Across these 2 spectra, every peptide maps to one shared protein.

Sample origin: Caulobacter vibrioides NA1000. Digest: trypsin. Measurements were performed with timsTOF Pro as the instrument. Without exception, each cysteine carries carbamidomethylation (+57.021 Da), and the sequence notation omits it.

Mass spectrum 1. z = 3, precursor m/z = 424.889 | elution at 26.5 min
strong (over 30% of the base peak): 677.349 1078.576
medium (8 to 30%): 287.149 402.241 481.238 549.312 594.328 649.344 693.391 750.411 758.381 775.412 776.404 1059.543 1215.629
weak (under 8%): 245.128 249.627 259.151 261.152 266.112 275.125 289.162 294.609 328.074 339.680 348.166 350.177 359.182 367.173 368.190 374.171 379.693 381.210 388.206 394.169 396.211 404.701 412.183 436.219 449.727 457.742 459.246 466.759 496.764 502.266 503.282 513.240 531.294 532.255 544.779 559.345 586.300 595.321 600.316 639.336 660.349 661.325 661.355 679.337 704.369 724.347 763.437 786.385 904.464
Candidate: GHFRPEFLNR
Confidence: 99%
Next best: n/a
Ion assignments: 1078.576 y8, 481.238 b4-NH3, 549.312 y4, 775.412 y6, 1215.629 y9, 402.241 y3, 758.381 y6-NH3, 595.321 b5, 724.347 b6, 289.162 y2, 388.206 y6^2+, 457.742 y7-NH3^2+, 436.219 b7^2+, 661.325 y5-NH3, 374.171 internal-PEF, 660.349 y5-H2O, 339.680 y5^2+, 379.693 y6-NH3^2+

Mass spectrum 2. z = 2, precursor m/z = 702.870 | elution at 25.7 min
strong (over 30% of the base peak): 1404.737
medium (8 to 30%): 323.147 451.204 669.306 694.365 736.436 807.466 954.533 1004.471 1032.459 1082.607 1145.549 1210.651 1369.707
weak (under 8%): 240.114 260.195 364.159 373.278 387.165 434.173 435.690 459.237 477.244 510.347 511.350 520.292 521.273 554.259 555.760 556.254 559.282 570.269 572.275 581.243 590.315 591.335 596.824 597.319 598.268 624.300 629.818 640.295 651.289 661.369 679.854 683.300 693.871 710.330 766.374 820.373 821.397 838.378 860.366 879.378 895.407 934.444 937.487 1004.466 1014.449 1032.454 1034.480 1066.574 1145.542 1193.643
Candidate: GHQQFAPEHILK
Confidence: 99%
Next best: n/a
Ion assignments: 1404.737 precursor, 1032.459 b9, 669.306 b6, 736.436 y6, 954.533 y8, 807.466 y7, 323.147 b3, 1082.607 y9, 451.204 b4, 694.365 precursor-NH3^2+, 1145.549 b10, 1210.651 y10, 1193.643 y10-NH3, 693.871 precursor-H2O^2+, 651.289 b6-H2O, 598.268 b5, 373.278 y3, 597.319 y10-NH3^2+, 629.818 b11^2+, 1014.449 b9-H2O, 364.159 internal-PEH, 1004.466 a9, 510.347 y4, 895.407 b8, 596.824 y10-H2O^2+, 477.244 internal-PEHI, 581.243 b5-NH3, 260.195 y2, 434.173 b4-NH3, 766.374 b7

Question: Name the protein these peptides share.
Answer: Chaperone protein ClpB (clpB, Q9A9T4).

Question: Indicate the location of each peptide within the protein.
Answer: GHQQFAPEHILK (25-36), GHFRPEFLNR (745-754).

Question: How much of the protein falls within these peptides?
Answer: The coverage comes to 22 of 859 residues, or 3%.